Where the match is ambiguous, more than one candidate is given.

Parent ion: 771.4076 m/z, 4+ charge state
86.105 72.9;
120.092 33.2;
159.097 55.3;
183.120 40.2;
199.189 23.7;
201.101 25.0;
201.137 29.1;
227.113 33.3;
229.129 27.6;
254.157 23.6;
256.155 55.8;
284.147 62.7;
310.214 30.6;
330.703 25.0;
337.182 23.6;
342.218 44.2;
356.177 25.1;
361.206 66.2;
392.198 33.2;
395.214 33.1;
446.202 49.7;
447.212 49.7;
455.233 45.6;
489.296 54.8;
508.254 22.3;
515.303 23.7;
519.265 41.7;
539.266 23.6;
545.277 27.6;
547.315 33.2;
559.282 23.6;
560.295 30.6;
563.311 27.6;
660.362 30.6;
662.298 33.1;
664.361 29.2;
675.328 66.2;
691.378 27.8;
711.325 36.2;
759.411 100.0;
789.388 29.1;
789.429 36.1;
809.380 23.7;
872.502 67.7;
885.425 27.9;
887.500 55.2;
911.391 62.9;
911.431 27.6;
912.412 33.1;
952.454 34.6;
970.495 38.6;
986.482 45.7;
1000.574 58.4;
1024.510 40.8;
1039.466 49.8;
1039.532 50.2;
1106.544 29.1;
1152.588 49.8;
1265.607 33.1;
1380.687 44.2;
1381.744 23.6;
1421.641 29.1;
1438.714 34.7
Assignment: VTASGFPVILSAPWYLDLISYGQDWRK
Confidence: fairly high, 90%
Mods: none
Molecular formula: C147H216N34O39
Calculated monoisotopic mass: 3081.5964 Da
Precursor error: +1.6 ppm
Explained intensity: 18%
Species: Homo sapiens
Precursor neutral mass: 3081.601 Da
Residues whose order the peaks leave open: V1-V8, L10-A12, P13-L16, D17-L18, I19-S20, G22-D24, W25-K27
Ions assigned:
* 759.41 = b8
* 872.50 = b9
* 489.30 = y3
* 1152.59 = y9
* 1380.69 = y11
* 970.50 = y15++
* 952.45 = y7
* 789.39 = y6
* 545.28 = b6-H2O

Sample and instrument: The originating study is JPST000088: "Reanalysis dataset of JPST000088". This sample is of Homo sapiens origin. Proteolysis: trypsin. For these measurements the instrument was TripleTOF 5600.